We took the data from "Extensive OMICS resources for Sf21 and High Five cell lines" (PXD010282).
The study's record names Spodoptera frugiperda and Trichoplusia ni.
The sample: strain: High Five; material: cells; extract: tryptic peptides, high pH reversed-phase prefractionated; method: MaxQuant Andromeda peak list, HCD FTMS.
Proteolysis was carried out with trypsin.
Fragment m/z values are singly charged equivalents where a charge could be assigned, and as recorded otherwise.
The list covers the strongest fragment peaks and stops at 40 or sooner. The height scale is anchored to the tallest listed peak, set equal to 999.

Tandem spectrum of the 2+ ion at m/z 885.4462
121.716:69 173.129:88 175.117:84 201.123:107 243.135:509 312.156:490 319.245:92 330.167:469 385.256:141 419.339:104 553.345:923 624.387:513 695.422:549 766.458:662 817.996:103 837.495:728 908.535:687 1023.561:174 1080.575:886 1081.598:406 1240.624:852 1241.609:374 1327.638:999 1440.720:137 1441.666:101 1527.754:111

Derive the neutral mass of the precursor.
Using (m/z − 1.00728) × 2, the mass is 1768.878 Da.

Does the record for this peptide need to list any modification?
Yes, as follows: carbamidomethylation on C6.

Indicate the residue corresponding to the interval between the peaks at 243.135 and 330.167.
Peak-to-peak difference 87.032; matches serine (S), residue mass 87.032.

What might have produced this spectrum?
LESLSC(+57.02)GDAAAAAPAPLR (confidence 99%)

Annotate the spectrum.
173.129 → int. SL-CO
175.117 → y1
201.123 → int. SL
243.135 → b2
312.156 → b3-H2O
330.167 → b3
385.256 → y3
553.345 → y5
624.387 → y6
695.422 → y7
766.458 → y8
837.495 → y9
908.535 → y10
1023.561 → y11
1080.575 → y12
1240.624 → y13
1327.638 → y14
1440.720 → y15
1527.754 → y16

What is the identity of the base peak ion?
The peak at m/z 1327.638 belongs to y14, i.e. the last 14 residues (SCGDAAAAAPAPLR), charge 1+.

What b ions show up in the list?
b2 and b3.

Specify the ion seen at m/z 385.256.
m/z 385.256 is labelled y3, which refers to the last 3 residues (PLR), charge 1+.